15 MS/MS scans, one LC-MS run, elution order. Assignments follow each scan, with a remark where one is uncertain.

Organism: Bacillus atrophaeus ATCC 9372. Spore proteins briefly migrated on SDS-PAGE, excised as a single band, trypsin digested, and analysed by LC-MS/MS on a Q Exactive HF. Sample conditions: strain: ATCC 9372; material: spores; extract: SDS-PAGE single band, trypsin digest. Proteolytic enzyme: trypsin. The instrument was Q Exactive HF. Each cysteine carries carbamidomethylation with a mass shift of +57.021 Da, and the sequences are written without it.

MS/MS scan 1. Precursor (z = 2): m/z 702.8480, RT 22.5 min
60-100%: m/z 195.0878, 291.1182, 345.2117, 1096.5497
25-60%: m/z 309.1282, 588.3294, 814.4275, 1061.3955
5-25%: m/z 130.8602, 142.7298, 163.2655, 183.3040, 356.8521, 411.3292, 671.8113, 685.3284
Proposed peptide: GHNPGQPEPLSGSK (confidence 90%)
Calculated monoisotopic mass: 1403.6793 Da
Share of listed intensity explained: 63%
Bonds covered: 4 of 13
Order taken from the database: G1-H2, P4-Q6, P7-E8, P9-K14
Matched peaks: 1096.5497 -> y11; 195.0878 -> b2; 291.1182 -> b3-18; 309.1282 -> b3; 814.4275 -> y8; 588.3294 -> y6

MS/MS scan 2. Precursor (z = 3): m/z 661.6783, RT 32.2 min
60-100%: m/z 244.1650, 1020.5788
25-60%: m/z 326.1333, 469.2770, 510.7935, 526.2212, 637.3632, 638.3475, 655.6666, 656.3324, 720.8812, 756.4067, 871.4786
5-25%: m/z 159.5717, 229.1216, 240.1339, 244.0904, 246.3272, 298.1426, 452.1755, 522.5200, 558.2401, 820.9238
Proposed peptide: QDVEAYEKPSAKPAPQPK (confidence 90%)
Calculated monoisotopic mass: 1982.0109 Da
Share of listed intensity explained: 68%
Bonds covered: 8 of 17
Order taken from the database: Q1-D2, Y6-K8, P9-K12, P13-A14, P15-Q16, P17-K18
Matched peaks: 1020.5788 -> y10; 244.1650 -> y2; 637.3632 -> y6; 469.2770 -> y4; 326.1333 -> b3-17; 510.7935 -> y10^2; 756.4067 -> y14^2; 655.6666 -> prec-18^3; 526.2212 -> b5-17; 720.8812 -> y13^2; 820.9238 -> y15^2; 244.0904 -> b2

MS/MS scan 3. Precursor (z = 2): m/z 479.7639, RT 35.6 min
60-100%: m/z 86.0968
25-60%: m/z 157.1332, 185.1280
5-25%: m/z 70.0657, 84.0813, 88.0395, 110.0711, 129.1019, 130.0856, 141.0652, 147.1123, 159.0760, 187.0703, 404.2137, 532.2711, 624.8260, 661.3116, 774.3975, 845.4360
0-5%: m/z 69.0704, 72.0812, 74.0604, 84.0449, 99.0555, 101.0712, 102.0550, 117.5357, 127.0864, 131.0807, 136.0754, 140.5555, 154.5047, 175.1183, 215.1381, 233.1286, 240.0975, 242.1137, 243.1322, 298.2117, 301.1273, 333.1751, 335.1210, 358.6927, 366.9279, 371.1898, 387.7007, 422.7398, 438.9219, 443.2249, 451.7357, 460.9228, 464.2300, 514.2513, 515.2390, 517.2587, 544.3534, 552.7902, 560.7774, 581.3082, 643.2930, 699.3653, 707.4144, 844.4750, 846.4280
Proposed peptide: IAIEQAGEK (confidence 99%)
Calculated monoisotopic mass: 957.5131 Da
Share of listed intensity explained: 73%
Bonds covered: 7 of 8
Order taken from the database: G7-E8
Matched peaks: 86.0968 -> immonium L/I; 157.1332 -> a2; 185.1280 -> b2; 159.0760 -> internal-GE-28; 774.3975 -> y7; 845.4360 -> y8; 129.1019 -> y1-18; 661.3116 -> y6; 84.0813 -> immonium K-17; 147.1123 -> y1; 532.2711 -> y5; 187.0703 -> internal-GE; 404.2137 -> y4; 130.0856 -> y1-17; 333.1751 -> y3; 515.2390 -> y5-17; 243.1322 -> internal-IE; 101.0712 -> immonium Q; 215.1381 -> internal-IE-28; 102.0550 -> immonium E; 84.0449 -> immonium E-18; 298.2117 -> b3; 387.7007 -> y7^2; 371.1898 -> internal-IEQ

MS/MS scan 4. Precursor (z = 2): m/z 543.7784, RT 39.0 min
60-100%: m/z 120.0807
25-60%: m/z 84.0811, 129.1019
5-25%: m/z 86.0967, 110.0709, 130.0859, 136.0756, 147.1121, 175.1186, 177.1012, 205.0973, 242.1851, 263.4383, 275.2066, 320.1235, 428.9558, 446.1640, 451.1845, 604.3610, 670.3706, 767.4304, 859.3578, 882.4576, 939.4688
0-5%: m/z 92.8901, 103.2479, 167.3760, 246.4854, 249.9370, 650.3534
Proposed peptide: FGDYSEIKK (confidence 99%)
Calculated monoisotopic mass: 1085.5393 Da
Share of listed intensity explained: 80%
Bonds covered: 6 of 8
Order taken from the database: S5-I7
Matched peaks: 120.0807 -> immonium F; 129.1019 -> y1-18; 84.0811 -> immonium K-17; 939.4688 -> y8; 86.0967 -> immonium L/I; 147.1121 -> y1; 177.1012 -> a2; 320.1235 -> b3; 136.0756 -> immonium Y; 604.3610 -> y5; 205.0973 -> b2; 275.2066 -> y2; 767.4304 -> y6; 882.4576 -> y7; 242.1851 -> internal-IK; 130.0859 -> y1-17

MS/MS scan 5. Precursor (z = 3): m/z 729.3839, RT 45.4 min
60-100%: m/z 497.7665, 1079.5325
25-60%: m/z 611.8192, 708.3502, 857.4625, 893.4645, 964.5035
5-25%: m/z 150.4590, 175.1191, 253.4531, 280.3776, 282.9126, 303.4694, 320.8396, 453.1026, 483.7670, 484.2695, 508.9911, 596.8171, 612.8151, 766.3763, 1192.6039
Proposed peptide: TRNIGIMAHIDAGKTTTTER (confidence 90%)
Calculated monoisotopic mass: 2185.1273 Da
Share of listed intensity explained: 71%
Bonds covered: 8 of 19
Order taken from the database: T1-I6, M7-A8, G13-K14, T15-E19
Matched peaks: 497.7665 -> b9^2; 1079.5325 -> y10; 857.4625 -> b8; 611.8192 -> b11^2; 708.3502 -> y6; 964.5035 -> y9; 893.4645 -> y8; 175.1191 -> y1; 1192.6039 -> y11; 766.3763 -> y14^2; 596.8171 -> y11^2

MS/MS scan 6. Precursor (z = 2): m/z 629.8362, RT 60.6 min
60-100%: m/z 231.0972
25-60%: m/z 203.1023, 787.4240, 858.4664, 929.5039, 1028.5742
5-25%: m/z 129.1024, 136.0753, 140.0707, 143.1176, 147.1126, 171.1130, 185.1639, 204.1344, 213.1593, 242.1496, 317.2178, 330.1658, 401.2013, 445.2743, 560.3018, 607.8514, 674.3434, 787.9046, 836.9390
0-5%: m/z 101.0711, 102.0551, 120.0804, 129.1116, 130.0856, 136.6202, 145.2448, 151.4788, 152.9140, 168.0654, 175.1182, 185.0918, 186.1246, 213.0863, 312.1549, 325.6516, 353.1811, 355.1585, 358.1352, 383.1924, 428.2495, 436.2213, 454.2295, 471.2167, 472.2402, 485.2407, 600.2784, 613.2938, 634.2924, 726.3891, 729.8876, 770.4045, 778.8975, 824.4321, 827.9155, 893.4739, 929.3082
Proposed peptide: TEVAALNDQIGK (confidence 99%)
Calculated monoisotopic mass: 1257.6565 Da
Share of listed intensity explained: 80%
Bonds covered: 10 of 11
Order taken from the database: T1-E2
Matched peaks: 231.0972 -> b2; 929.5039 -> y9; 203.1023 -> a2; 858.4664 -> y8; 787.4240 -> y7; 1028.5742 -> y10; 330.1658 -> b3; 674.3434 -> y6; 204.1344 -> y2; 171.1130 -> internal-VA; 129.1024 -> y1-18; 560.3018 -> y5; 143.1176 -> internal-VA-28; 147.1126 -> y1; 317.2178 -> y3; 242.1496 -> internal-QI; 445.2743 -> y4; 401.2013 -> b4; 472.2402 -> b5; 101.0711 -> immonium Q; 312.1549 -> b3-18; 471.2167 -> internal-LNDQ; 358.1352 -> internal-NDQ; 454.2295 -> b5-18; 428.2495 -> y4-17; 102.0551 -> immonium E; 213.0863 -> b2-18; 186.1246 -> y2-18; 130.0856 -> y1-17; 770.4045 -> y7-17; 383.1924 -> b4-18

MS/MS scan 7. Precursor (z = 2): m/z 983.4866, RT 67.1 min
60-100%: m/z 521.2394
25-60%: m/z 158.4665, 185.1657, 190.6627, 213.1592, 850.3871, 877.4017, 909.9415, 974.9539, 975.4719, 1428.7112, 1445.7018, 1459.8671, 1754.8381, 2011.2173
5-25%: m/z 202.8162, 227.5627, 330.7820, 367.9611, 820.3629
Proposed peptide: LVTACDKQTVESIKENM (confidence 60%)
Matched peaks: 521.2394 -> y4; 1445.7018 -> b13; 185.1657 -> a2; 213.1592 -> b2; 974.9539 -> prec-17^2; 1428.7112 -> b13-17; 850.3871 -> y7; 877.4017 -> y15^2

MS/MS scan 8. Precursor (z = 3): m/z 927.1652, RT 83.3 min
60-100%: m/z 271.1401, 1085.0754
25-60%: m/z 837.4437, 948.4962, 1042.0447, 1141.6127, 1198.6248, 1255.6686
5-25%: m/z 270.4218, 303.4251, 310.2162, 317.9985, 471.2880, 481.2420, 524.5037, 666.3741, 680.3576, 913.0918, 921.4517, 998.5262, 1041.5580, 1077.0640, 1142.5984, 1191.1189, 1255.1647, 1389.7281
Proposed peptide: GNVLNISSVHQQIPRPLNVQYSTSK (confidence 90%)
Calculated monoisotopic mass: 2778.4777 Da
Share of listed intensity explained: 62%
Bonds covered: 7 of 24
Order taken from the database: G1-V3, S8-V9, H10-I13, P14-K25
Matched peaks: 1085.0754 -> y19^2; 271.1401 -> b3; 1198.6248 -> y21^2; 1255.6686 -> y22^2 isotope; 1141.6127 -> y20^2; 948.4962 -> y16^2; 1255.1647 -> y22^2; 481.2420 -> b5-17; 1041.5580 -> y18^2; 1389.7281 -> y12; 680.3576 -> b7-18

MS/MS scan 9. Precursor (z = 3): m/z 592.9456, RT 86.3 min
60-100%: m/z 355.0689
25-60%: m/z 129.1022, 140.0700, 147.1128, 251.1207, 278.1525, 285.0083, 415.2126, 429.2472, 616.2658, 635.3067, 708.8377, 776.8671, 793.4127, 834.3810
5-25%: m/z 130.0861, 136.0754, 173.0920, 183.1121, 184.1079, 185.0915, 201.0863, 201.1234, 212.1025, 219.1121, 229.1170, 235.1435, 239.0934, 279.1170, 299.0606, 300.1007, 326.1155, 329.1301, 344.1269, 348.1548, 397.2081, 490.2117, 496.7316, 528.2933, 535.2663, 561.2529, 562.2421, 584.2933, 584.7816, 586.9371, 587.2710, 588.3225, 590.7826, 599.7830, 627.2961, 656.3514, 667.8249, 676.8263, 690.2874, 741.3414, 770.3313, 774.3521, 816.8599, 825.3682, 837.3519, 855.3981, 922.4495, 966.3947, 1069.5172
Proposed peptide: QTMFAEFEHQIHMK (confidence 99%)
Calculated monoisotopic mass: 1775.8123 Da
Share of listed intensity explained: 55%
Bonds covered: 12 of 13
Order taken from the database: Q1-T2
Matched peaks: 635.3067 -> y10^2; 708.8377 -> y11^2; 129.1022 -> y1-18; 793.4127 -> y6; 278.1525 -> y2; 616.2658 -> b10-18^2; 147.1128 -> y1; 415.2126 -> y3; 251.1207 -> internal-MF-28; 535.2663 -> y8^2; 741.3414 -> b12-18^2; 587.2710 -> prec-17^3; 212.1025 -> b2-18; 690.2874 -> b6-18; 656.3514 -> y5; 397.2081 -> y6^2; 130.0861 -> y1-17; 1069.5172 -> y8; 599.7830 -> y9^2; 201.0863 -> internal-AE; 586.9371 -> prec-18^3; 344.1269 -> b3-17; 528.2933 -> y4; 922.4495 -> y7; 590.7826 -> y9-18^2; 348.1548 -> internal-FAE; 561.2529 -> b5-18; 490.2117 -> b4-18; 966.3947 -> b8-18; 173.0920 -> internal-AE-28; 219.1121 -> internal-FA; 774.3521 -> y12^2; 837.3519 -> b7-18; 279.1170 -> internal-MF; 562.2421 -> b5-17

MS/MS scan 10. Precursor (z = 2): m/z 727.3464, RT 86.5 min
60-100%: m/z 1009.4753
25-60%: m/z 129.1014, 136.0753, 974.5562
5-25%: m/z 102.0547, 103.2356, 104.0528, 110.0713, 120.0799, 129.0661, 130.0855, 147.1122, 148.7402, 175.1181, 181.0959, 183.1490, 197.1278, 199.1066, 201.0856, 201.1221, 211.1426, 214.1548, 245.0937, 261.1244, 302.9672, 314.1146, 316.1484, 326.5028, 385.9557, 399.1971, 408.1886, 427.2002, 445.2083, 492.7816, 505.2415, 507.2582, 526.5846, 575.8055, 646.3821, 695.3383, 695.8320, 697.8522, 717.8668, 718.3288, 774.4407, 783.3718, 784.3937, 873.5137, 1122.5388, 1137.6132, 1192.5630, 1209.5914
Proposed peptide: M[Oxidation]PSLPESGFVMSR (confidence 90%)
Calculated monoisotopic mass: 1452.6741 Da
Share of listed intensity explained: 41%
Bonds covered: 5 of 12
Order taken from the database: M1-P2, P5-E6, S7-S12
Matched peaks: 1009.4753 -> y9; 245.0937 -> b2; 505.2415 -> y9^2; 175.1181 -> y1; 181.0959 -> b2-64; 1122.5388 -> y10; 1209.5914 -> y11; 314.1146 -> b3-18; 695.3383 -> prec-64^2; 120.0799 -> immonium F; 102.0547 -> immonium E; 783.3718 -> y7; 104.0528 -> immonium M; 427.2002 -> b4-18; 1192.5630 -> y11-17; 445.2083 -> b4; 718.3288 -> prec-18^2

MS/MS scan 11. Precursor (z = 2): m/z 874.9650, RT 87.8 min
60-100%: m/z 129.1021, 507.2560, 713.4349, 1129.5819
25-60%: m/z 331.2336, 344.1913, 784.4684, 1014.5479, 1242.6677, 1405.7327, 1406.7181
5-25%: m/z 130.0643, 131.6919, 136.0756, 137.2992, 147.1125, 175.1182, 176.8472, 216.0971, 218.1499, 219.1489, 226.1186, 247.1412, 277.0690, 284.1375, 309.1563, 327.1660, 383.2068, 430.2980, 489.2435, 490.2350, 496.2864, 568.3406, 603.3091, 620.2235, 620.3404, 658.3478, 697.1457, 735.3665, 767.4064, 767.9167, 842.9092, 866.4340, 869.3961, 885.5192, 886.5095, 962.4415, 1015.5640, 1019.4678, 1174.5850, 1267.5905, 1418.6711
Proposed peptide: TNKYIDETAPWVLAK (confidence 99%)
Calculated monoisotopic mass: 1747.9145 Da
Share of listed intensity explained: 74%
Bonds covered: 12 of 14
Order taken from the database: T1-N2, P10-W11
Matched peaks: 129.1021 -> y1-18; 507.2560 -> b4; 1129.5819 -> y10; 713.4349 -> y6; 1242.6677 -> y11; 1405.7327 -> y12; 331.2336 -> y3; 784.4684 -> y7; 344.1913 -> b3; 1014.5479 -> y9; 216.0971 -> b2; 489.2435 -> b4-18; 620.3404 -> b5; 327.1660 -> b3-17; 218.1499 -> y2; 147.1125 -> y1; 383.2068 -> internal-PWV; 866.4340 -> prec-17^2; 490.2350 -> b4-17; 430.2980 -> y4; 885.5192 -> y8; 767.4064 -> y13^2; 136.0756 -> immonium Y; 284.1375 -> internal-PW; 1418.6711 -> b12; 735.3665 -> b6; 1019.4678 -> b9-17; 496.2864 -> internal-PWVL; 603.3091 -> b5-17

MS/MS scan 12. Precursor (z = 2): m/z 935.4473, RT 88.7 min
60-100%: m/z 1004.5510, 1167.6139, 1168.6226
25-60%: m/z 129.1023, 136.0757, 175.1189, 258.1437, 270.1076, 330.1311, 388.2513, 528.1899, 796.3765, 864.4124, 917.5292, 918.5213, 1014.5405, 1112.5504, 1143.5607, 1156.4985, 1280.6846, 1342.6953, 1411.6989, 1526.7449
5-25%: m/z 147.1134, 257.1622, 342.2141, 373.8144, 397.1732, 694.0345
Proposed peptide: [Gln->pyro-Glu]-QSAEEAKETAQYYLQK (confidence 90%)
Calculated monoisotopic mass: 1868.8792 Da
Share of listed intensity explained: 35%
Bonds covered: 7 of 15
Order taken from the database: Q1-A3, A6-K7, T9-Q11, L14-Q15
Matched peaks: 1143.5607 -> y9; 258.1437 -> y2-17; 129.1023 -> y1-18; 136.0757 -> immonium Y; 1156.4985 -> b11; 1014.5405 -> y8; 1342.6953 -> y11; 388.2513 -> y3; 528.1899 -> b5; 270.1076 -> b3; 147.1134 -> y1

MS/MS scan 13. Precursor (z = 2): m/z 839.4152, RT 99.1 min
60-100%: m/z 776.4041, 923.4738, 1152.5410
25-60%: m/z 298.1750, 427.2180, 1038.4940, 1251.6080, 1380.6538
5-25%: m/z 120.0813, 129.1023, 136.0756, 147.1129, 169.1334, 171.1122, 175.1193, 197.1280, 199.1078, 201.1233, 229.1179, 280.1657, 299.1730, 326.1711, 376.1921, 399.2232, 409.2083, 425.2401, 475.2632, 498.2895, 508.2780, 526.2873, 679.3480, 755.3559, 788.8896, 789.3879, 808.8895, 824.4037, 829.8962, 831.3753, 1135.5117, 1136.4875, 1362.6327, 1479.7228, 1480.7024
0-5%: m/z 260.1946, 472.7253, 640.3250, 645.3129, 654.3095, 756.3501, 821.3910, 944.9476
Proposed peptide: TPVEVNDFPGFVSNR (confidence 99%)
Calculated monoisotopic mass: 1676.8158 Da
Share of listed intensity explained: 87%
Bonds covered: 12 of 14
Order taken from the database: G10-F11, S13-N14
Matched peaks: 776.4041 -> y7; 1152.5410 -> y10; 923.4738 -> y8; 427.2180 -> b4; 1251.6080 -> y11; 1380.6538 -> y12; 298.1750 -> b3; 1038.4940 -> y9; 199.1078 -> b2; 326.1711 -> internal-PVE; 171.1122 -> a2; 1479.7228 -> y13; 376.1921 -> y3; 526.2873 -> b5; 425.2401 -> internal-PVEV; 197.1280 -> internal-PV; 169.1334 -> internal-PV-28; 229.1179 -> internal-VE; 175.1193 -> y1; 475.2632 -> y4; 280.1657 -> b3-18; 755.3559 -> b7; 508.2780 -> b5-18; 679.3480 -> y6; 789.3879 -> y14^2 isotope; 498.2895 -> a5; 1135.5117 -> y10-17; 1362.6327 -> y12-18; 120.0813 -> immonium F; 788.8896 -> y14^2; 201.1233 -> internal-VE-28; 409.2083 -> b4-18; 399.2232 -> a4; 640.3250 -> b6; 654.3095 -> internal-PVEVND

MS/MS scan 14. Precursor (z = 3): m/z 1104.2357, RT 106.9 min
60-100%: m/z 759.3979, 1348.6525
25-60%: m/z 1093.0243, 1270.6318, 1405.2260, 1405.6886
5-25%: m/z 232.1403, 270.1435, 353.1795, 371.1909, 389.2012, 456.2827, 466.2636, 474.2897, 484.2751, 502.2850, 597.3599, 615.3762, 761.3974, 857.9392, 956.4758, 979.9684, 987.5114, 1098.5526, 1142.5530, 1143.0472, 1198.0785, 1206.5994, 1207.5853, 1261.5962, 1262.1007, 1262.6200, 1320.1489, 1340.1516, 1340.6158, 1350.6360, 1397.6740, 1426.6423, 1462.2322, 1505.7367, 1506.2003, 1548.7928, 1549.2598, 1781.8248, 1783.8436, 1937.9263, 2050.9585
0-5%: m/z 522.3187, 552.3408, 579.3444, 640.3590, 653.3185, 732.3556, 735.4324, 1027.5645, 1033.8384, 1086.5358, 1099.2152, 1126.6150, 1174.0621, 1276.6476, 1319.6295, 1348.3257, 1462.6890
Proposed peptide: TLSSIIGVQQVPEEDTHRYGIIDPLTSEGR (confidence 90%)
Calculated monoisotopic mass: 3309.6841 Da
Share of listed intensity explained: 63%
Bonds covered: 14 of 29
Order taken from the database: T1-L2, P12-E13, E14-D15, T16-I21, I22-D23, P24-E28, G29-R30
Matched peaks: 759.3979 -> y7; 1348.6525 -> y24^2; 1093.0243 -> y19^2; 1405.2260 -> y25^2; 1270.6318 -> y22^2; 484.2751 -> b5-18; 1262.1007 -> y22-17^2; 1143.0472 -> y20^2 isotope; 371.1909 -> b4-18; 1206.5994 -> y21^2; 857.9392 -> y15^2; 1320.1489 -> y23^2; 1142.5530 -> y20^2; 502.2850 -> b5; 474.2897 -> a5; 1340.1516 -> y24-17^2; 389.2012 -> b4; 1261.5962 -> y22-18^2; 232.1403 -> y2; 1548.7928 -> y28^2; 597.3599 -> b6-18; 1198.0785 -> y21-17^2; 979.9684 -> y17^2; 987.5114 -> y9; 1098.5526 -> prec-17^3; 615.3762 -> b6; 1027.5645 -> b10; 1276.6476 -> b23^2

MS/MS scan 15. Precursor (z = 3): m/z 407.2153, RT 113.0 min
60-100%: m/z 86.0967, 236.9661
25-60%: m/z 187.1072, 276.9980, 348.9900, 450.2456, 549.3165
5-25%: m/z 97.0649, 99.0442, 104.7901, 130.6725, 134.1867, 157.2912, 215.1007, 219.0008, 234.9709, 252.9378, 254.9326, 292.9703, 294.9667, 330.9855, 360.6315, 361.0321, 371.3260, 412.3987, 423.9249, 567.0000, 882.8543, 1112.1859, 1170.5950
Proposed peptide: DVDDLIVQFR (confidence 90%)
Calculated monoisotopic mass: 1218.6245 Da
Share of listed intensity explained: 29%
Bonds covered: 3 of 9
Order taken from the database: D1-V2, D3-I6, Q8-R10
Matched peaks: 86.0967 -> immonium L/I; 549.3165 -> y4; 450.2456 -> y3; 187.1072 -> a2; 215.1007 -> b2